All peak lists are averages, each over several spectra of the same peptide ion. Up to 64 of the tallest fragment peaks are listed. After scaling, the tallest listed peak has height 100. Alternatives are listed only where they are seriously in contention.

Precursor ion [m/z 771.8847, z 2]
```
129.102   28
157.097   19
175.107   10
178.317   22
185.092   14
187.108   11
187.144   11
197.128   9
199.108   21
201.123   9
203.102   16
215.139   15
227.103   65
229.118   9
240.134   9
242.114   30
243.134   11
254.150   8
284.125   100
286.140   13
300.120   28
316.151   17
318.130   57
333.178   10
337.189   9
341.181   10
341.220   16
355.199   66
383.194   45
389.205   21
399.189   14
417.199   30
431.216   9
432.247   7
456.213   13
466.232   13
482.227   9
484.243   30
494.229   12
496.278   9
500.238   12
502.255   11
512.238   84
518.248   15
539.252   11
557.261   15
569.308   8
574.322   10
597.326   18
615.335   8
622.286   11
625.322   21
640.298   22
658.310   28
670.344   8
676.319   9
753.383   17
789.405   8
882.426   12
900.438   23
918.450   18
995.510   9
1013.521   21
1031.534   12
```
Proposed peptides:
1) ITSAATTAFWSGMAK (tentative, 60%)
2) something else (tentative, 40%)
Annotated peaks: 215.139 b2; 129.102 y1-H2O; 201.123 y2-NH3; 197.128 b2-H2O; 355.199 b4-H2O; 187.144 a2

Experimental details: Sample species: Escherichia coli. MS2 fragmentation method: HCD.